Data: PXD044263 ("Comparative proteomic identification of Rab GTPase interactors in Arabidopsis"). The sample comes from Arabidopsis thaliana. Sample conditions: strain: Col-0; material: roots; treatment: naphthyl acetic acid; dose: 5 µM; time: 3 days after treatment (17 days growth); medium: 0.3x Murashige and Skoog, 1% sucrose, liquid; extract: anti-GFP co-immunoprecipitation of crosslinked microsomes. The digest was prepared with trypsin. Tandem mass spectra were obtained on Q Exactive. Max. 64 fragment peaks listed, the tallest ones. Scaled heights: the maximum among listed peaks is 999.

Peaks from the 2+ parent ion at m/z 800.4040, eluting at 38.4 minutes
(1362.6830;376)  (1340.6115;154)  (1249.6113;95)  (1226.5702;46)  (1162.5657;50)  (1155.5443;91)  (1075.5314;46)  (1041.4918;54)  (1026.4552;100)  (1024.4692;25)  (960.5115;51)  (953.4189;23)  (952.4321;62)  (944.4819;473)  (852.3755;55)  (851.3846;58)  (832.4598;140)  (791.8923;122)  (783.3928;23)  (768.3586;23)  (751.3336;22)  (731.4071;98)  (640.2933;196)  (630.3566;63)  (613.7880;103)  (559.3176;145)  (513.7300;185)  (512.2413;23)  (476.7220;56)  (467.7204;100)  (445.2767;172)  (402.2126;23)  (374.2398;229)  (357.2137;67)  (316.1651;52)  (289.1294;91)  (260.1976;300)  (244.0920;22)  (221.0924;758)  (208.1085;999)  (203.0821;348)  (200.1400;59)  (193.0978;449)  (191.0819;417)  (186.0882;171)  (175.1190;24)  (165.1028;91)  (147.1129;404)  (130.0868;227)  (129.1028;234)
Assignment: no confident match
Neutral mass: 1598.793 Da